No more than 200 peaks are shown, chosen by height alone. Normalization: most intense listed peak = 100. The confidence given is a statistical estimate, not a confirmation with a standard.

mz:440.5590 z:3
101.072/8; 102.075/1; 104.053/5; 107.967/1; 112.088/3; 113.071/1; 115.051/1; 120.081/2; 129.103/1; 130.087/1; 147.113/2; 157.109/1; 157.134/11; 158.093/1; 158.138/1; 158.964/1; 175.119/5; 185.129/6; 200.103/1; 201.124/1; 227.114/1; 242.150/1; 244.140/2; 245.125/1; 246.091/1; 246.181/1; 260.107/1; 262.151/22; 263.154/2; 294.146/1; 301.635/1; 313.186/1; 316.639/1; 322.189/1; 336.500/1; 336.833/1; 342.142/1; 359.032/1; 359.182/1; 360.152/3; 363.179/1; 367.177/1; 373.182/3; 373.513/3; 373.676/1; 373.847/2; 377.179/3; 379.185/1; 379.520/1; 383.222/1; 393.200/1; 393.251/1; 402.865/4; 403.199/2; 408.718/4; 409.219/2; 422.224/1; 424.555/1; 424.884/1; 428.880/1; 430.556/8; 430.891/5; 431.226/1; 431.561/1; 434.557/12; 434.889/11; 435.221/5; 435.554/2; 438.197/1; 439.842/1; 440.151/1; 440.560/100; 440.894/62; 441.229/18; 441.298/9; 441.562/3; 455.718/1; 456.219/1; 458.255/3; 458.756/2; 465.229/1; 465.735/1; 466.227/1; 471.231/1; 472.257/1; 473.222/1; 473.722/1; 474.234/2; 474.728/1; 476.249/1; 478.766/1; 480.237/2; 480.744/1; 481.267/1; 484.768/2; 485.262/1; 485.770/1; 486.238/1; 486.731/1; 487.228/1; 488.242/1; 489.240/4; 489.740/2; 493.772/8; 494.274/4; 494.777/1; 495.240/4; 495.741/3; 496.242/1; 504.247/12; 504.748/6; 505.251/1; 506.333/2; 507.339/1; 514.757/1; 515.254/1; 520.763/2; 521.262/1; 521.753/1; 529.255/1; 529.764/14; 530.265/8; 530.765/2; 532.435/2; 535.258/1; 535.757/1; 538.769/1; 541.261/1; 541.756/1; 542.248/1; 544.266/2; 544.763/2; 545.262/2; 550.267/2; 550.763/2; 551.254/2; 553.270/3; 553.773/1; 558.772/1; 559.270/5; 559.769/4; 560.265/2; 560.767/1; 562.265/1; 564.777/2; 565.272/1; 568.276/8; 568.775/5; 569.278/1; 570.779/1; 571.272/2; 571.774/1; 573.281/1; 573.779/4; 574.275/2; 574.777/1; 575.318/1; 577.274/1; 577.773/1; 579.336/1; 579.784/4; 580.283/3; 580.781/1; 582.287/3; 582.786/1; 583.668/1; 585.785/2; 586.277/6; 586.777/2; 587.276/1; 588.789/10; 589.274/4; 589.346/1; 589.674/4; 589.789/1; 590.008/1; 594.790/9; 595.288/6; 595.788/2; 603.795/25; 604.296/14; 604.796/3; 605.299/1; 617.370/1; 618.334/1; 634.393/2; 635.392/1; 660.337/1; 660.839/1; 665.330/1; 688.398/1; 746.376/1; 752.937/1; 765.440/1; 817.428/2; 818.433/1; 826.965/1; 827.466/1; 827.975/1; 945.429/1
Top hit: unknown

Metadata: This one is from Homo sapiens. Recorded for this sample: strain: HEK293T; material: cells; extract: GST-linear TUBE pulldown, in-gel tryptic digest. The enzyme used for digestion was trypsin. The mass spectrometer used was Q Exactive, with HCD as the fragmentation method.